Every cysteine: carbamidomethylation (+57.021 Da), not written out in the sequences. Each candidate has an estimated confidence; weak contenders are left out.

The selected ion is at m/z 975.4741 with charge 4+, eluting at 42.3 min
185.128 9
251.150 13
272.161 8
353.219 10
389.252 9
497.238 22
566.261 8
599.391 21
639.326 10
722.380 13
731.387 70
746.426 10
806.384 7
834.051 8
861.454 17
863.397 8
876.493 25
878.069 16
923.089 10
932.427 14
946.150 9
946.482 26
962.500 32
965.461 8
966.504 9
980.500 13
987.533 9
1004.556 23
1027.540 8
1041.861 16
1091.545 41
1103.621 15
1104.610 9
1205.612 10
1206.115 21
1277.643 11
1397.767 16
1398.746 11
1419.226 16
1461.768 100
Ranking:
#1 LHHIM[Oxidation]LDIHHACVEHGGEGEQTNYVQGANIAGFVK at M+1 - uncertain
Measured neutral mass: 3897.867 Da (M+1 peak)
Marked peaks: y9 876.493, y10 1004.556, y11 1103.621, b2 251.150, b23(3+) 878.069, b24(3+) 932.427, y10-17 987.533

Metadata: The protease used was trypsin. MS2 spectra: HCD, acquired on LTQ Orbitrap Elite.